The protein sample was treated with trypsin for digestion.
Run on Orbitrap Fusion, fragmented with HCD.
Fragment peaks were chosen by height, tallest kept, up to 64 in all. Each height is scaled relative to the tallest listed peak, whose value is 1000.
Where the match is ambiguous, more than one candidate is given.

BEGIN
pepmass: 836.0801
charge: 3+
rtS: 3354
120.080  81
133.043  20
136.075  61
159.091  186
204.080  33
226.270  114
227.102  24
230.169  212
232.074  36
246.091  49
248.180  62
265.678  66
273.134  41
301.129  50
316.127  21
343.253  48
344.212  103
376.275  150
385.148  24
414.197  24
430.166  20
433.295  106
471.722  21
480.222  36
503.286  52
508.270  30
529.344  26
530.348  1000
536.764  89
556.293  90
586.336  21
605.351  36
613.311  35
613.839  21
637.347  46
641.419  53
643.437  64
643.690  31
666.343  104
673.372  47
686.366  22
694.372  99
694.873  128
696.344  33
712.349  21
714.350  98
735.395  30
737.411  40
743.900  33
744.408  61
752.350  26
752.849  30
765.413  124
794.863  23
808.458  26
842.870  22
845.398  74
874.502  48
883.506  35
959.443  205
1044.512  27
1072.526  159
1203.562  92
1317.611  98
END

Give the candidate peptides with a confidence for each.
(+229.16)-NPDGTMNLMNWEC(+57.02)AIPGK(+229.16) 0.99

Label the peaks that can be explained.
133.043 → imm C(cam)
159.091 → imm W
204.080 → internal C(+57.02)A-CO
230.169 → cleaved tag
232.074 → internal C(+57.02)A
246.091 → internal MN
265.678 → y3++
273.134 → internal NW-CO
301.129 → internal NW
316.127 → internal WE
344.212 → b1+
376.275 → y1+
433.295 → y2+
530.348 → y3+
556.293 → b3+
613.311 → b4+
643.437 → y4+
696.344 → b5-H2O+
845.398 → b6+
874.502 → y6+
959.443 → b7+
1072.526 → b8+
1203.562 → b9+
1317.611 → b10+

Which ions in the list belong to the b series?
b1, b3, b4, b6, b7, b8, b9 and b10.

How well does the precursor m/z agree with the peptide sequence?
The error is -1.4 ppm, given a calculated m/z of 836.0813.